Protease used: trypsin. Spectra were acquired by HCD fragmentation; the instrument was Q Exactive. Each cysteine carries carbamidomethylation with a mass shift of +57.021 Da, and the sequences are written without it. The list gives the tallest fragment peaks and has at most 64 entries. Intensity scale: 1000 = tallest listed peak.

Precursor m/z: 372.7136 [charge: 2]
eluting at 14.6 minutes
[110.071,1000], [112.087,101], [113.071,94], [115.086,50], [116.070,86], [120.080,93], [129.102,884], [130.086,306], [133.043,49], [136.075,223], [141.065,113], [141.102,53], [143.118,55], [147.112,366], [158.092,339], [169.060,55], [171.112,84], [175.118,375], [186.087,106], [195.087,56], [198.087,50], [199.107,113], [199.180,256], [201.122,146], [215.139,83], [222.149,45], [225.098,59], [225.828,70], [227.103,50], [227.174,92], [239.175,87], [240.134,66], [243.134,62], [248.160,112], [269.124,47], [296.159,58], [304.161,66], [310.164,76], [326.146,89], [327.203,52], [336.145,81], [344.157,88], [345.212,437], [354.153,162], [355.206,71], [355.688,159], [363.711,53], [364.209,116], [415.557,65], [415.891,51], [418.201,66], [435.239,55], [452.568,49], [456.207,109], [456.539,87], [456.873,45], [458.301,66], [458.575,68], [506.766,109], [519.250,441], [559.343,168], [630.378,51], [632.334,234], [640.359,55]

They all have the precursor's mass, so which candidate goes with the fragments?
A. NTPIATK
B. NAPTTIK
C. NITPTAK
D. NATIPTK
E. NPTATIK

Answer: D
Matching the b and y ions to the spectrum gives 3 for A, 4 for B, 2 for C, 6 for D and 2 for E.

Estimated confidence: 99%
Fragment annotation:
129.102 y1-H2O
345.212 y3
147.112 y1
158.092 a2
130.086 y1-NH3
559.343 y5
248.160 y2
186.087 b2
169.060 b2-NH3
363.711 p-H2O^2+
327.203 y3-H2O
630.378 y6
269.124 b3-H2O